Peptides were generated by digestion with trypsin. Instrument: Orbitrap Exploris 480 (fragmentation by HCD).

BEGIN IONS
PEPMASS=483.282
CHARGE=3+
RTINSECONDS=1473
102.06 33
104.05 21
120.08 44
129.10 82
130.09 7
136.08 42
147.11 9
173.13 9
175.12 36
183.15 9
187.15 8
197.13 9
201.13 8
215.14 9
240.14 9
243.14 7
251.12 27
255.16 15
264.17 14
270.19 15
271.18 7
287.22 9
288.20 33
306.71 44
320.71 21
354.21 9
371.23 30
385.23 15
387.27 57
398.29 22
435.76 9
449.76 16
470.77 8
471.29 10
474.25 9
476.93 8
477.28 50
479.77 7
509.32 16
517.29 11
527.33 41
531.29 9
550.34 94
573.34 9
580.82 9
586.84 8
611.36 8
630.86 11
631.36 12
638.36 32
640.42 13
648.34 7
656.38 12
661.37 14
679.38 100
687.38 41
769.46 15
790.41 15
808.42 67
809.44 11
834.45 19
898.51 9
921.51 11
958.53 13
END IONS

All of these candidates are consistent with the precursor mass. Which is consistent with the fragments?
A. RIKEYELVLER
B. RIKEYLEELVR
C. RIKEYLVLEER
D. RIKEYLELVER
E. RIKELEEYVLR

Candidate E. b and y ions matched to peaks: 6 for A, 8 for B, 6 for C, 6 for D and 19 for E.

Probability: 99%
Matched peaks:
- 175.12: y1
- 288.20: y2
- 387.27: y3
- 550.34: y4
- 679.38: y5
- 808.42: y6
- 921.51: y7
- 270.19: b2
- 398.29: b3
- 527.33: b4
- 264.17: b4^2
- 640.42: b5
- 320.71: b5^2
- 769.46: b6
- 385.23: b6^2
- 898.51: b7
- 449.76: b7^2
- 531.29: b8^2
- 580.82: b9^2
- 271.18: y2-17
- 661.37: y5-18
- 790.41: y6-18
- 509.32: b4-18
- 255.16: b4-18^2
- 477.28: precursor-18^3
- 215.14: int(EL-28)
- 243.14: int(EL)
- 102.06: E immonium
- 136.08: Y immonium